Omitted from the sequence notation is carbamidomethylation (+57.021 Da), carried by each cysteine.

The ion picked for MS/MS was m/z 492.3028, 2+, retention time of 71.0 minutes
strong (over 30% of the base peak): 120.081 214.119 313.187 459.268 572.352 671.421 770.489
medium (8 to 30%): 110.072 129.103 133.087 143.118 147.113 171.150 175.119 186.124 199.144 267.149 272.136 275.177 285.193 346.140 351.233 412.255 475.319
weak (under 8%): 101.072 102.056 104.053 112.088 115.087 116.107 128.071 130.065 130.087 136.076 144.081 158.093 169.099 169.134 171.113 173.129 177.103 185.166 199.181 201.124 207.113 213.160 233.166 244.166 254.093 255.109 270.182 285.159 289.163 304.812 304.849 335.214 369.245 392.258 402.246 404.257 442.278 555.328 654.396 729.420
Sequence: (carb)-GIVVLGINR, 0.99
Calculated monoisotopic mass: 982.5924 Da
Matched intensity: 70%
Cleavages seen: 7 of 8
Species: Homo sapiens
Observed mass: 982.591 Da
Ion assignments:
- y1, 175.119
- y2, 289.163
- y3, 402.246
- y4, 459.268
- y5, 572.352
- y6, 671.421
- y7, 770.489
- b2, 214.119
- b3, 313.187
- b4, 412.255
- y1-NH3, 158.093
- y2-NH3, 272.136
- y5-NH3, 555.328
- y6-NH3, 654.396
- a2, 186.124
- a3, 285.193
- internal LG-CO, 143.118
- internal LG, 171.113
- internal VV-CO, 171.150
- internal IV-CO, 185.166
- internal VV, 199.144
- internal IV, 213.160
- internal VLG, 270.182
- Imm-R-NH3, 112.088

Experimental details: Organism: Homo sapiens. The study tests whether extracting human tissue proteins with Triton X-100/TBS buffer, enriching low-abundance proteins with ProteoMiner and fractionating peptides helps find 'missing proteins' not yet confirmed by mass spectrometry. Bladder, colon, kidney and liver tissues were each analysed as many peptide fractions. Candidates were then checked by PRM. Recorded for this sample: material: liver tissue; method: LC-MS/MS, Q Exactive HF. The proteins were cleaved with trypsin. Fragmentation = HCD.